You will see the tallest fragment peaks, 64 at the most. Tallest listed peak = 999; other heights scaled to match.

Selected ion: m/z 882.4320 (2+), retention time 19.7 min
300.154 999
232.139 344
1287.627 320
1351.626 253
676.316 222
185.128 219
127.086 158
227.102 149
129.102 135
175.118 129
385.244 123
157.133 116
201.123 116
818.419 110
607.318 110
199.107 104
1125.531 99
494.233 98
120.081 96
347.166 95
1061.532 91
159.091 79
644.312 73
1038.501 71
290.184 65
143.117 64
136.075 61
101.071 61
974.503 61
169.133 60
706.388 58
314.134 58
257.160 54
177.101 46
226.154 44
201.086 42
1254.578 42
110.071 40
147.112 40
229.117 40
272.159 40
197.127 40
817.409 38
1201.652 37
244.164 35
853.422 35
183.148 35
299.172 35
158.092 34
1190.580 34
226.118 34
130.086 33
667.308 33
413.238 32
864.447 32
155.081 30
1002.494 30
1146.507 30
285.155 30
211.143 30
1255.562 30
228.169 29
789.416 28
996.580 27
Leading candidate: LADLPESGQM[Oxidation]VLFDGR
Reliability: high, 99%
Modifications: oxidation on M10
Formula: C76H122N20O26S
Calculated monoisotopic mass: 1762.8560 Da
Precursor error: -3.7 ppm
Bond coverage: 13 of 15
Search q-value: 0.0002
Measured neutral mass: 1762.849 Da
Order taken from the database: L1-A2, G8-Q9
Fragment assignments: imm(Q) 101.071, imm(F) 120.081, a2 157.133, y1-NH3 158.092, y1 175.118, internal-LP-CO 183.148, b2 185.128, internal-PE-CO 199.107, internal-DL-CO 201.123, internal-LP 211.143, internal-PE 227.102, internal-DL 229.117, y2 232.139, a3 272.159, b3 300.154, internal-PES 314.134, y3 347.166, a4 385.244, b4 413.238, y4 494.233, y5 607.318, y12-H2O++ 667.308, y12++ 676.316, y6 706.388, y7 853.422, y9-CH4SO 974.503, y9 1038.501, y10-CH4SO 1061.532, y10 1125.531, y11-CH4SO 1190.580, y11 1254.578, y12-CH4SO 1287.627, y12 1351.626

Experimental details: The protease here was trypsin. Instrument: Q Exactive HF, HCD.